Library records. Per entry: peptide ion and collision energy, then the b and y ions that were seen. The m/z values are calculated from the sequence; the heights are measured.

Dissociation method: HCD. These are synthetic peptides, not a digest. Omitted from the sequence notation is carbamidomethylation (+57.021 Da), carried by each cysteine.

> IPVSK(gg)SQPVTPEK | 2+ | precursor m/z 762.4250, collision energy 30
147.113 140 y1
211.144 340 b2
276.155 50 y2
310.213 80 b3
373.208 909 y3
474.256 290 y4
607.822 80 y10++
670.377 390 y6
705.883 999 y12++
726.414 90 b6
854.473 200 b7
885.468 360 y8
1050.594 90 b9
1151.642 290 b10
1214.638 400 y10
1313.706 200 y11
1410.759 60 y12

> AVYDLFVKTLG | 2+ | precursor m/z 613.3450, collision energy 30
171.113 999 b2
189.123 200 y2
290.171 80 y3
334.176 120 b3
389.247 50 y7++
418.266 809 y4
449.203 370 b4
468.763 30 b8++
517.334 559 y5
519.287 30 b9++
528.292 60 y9++
562.287 150 b5
664.403 679 y6
709.356 170 b6
777.487 360 y7
808.424 140 b7
892.514 340 y8
936.519 60 b8
1037.567 400 b9
1055.577 430 y9

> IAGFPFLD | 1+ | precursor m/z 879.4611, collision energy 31
185.128 90 b2
242.150 240 b3
247.129 100 y2
389.218 50 b4
394.197 80 y3
486.271 70 b5
491.250 999 y4
633.340 120 b6
638.318 70 y5
746.424 20 b7

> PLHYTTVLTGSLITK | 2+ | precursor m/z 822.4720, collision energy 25
147.113 20 y1
211.144 10 b2
248.160 100 y2
348.203 250 b3
361.245 20 y3
474.329 10 y4
511.266 160 b4
561.361 20 y5
612.314 80 b5
618.382 80 y6
642.353 20 b12++
713.362 60 b6
717.404 999 y13++
719.430 140 y7
749.419 30 b14++
773.946 120 y14++
812.430 100 b7
832.514 190 y8
925.514 70 b8
931.582 100 y9
1026.562 50 b9
1032.630 180 y10
1133.678 330 y11
1170.615 20 b11
1296.741 440 y12
1396.783 80 b13
1433.800 50 y13